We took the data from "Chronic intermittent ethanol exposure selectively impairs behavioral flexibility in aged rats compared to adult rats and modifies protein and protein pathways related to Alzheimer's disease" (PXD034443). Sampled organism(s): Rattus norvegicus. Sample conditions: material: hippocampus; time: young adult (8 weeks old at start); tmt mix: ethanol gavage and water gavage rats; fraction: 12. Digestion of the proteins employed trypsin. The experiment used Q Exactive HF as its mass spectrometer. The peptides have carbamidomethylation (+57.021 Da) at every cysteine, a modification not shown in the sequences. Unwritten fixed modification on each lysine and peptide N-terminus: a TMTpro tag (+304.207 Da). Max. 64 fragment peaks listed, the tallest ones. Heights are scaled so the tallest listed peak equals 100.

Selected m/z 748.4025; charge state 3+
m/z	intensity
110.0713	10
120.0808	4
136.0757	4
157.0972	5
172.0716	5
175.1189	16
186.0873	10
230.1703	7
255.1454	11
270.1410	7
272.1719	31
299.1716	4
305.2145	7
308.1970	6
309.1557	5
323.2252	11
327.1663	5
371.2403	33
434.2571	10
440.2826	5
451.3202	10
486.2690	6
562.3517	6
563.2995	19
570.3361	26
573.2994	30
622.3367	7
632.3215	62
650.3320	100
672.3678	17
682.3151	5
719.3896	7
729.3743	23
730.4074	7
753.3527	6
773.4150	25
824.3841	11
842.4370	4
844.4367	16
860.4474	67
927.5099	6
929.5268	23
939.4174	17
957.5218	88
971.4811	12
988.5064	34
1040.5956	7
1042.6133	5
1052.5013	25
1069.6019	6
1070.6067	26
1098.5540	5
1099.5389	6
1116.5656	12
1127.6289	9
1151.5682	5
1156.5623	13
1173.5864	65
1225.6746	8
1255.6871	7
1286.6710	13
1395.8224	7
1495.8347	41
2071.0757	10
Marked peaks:
- 175.1189: y1
- 186.0873: internal-GQ
- 255.1454: y2-NH3
- 272.1719: y2
- 299.1716: internal-IGQ
- 305.2145: tag ion
- 308.1970: internal-PPL
- 371.2403: y3
- 434.2571: b1
- 486.2690: y4
- 563.2995: b2
- 573.2994: y5
- 622.3367: a3
- 632.3215: b3-H2O
- 650.3320: b3
- 672.3678: y6
- 729.3743: b4-H2O
- 773.4150: y7
- 842.4370: y8-H2O
- 844.4367: b5
- 860.4474: y8
- 929.5268: a6
- 957.5218: b6
- 971.4811: y9-NH3
- 988.5064: y9
- 1042.6133: a7
- 1070.6067: b7
- 1098.5540: y10-H2O
- 1099.5389: y10-NH3
- 1116.5656: y10
- 1127.6289: b8
- 1156.5623: y11-NH3
- 1173.5864: y11
- 1255.6871: b9
- 1286.6710: y12
Top candidate: EESPPLIGQQSTVSDVPR
Chance of being right: 0.99
Runners-up: none close
Explained intensity: 75%
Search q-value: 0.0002
From protein: Fibronectin (Fn1, P04937)
Protein's organism: Rattus norvegicus
Neutral mass: 2242.186 Da